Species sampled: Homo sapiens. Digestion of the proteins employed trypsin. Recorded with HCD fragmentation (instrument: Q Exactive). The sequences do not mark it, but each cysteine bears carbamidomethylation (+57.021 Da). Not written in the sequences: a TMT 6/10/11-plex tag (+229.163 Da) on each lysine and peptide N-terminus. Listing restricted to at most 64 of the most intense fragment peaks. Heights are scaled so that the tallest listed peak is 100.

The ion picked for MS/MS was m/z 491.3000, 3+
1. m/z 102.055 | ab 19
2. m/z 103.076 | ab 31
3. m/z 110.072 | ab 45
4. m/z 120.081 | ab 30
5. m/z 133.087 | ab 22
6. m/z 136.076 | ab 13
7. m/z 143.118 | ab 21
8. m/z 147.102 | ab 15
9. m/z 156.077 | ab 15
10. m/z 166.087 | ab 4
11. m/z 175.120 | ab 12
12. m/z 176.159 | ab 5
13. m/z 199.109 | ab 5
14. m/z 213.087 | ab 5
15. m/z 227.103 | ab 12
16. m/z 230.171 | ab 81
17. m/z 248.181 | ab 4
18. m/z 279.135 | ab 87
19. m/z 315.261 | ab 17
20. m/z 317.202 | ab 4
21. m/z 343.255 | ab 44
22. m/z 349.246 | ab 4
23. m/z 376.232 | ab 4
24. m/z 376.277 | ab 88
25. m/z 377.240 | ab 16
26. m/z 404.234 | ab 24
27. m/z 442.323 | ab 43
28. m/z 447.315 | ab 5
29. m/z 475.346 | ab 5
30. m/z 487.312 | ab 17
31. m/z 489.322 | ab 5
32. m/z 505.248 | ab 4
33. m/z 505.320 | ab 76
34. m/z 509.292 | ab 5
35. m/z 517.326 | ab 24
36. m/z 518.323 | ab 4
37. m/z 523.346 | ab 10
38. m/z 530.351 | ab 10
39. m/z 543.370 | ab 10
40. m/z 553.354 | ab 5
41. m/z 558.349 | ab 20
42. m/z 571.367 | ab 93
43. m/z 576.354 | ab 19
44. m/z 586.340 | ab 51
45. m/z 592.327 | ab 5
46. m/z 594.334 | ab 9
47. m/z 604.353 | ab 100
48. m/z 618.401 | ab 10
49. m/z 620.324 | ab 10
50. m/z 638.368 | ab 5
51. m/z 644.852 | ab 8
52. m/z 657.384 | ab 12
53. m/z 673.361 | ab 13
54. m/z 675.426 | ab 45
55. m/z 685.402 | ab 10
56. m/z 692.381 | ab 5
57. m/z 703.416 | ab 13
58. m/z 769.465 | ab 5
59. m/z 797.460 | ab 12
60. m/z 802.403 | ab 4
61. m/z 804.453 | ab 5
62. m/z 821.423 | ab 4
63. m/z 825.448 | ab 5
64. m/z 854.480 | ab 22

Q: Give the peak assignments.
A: E immonium at 102.055, whole tag at 230.171, a1+ at 315.261, b1+ at 343.255, y1+ at 376.277, b2+ at 442.323, y2-H2O+ at 487.312, y2+ at 505.320, a3+ at 543.370, b3-H2O+ at 553.354, b3+ at 571.367, y3+ at 618.401, y4+ at 675.426, a5+ at 769.465, b5+ at 797.460, b6+ at 854.480

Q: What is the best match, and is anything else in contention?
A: LVEPEGLEK
How sure: very high, 99%

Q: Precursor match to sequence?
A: Calculation gives m/z 491.2973, hence an error of +5.6 ppm.

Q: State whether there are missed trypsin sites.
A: Missed cleavages: none.

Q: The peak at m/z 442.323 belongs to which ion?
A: Peak m/z 442.323 -> b2+: the first 2 residues (LV), charge 1+.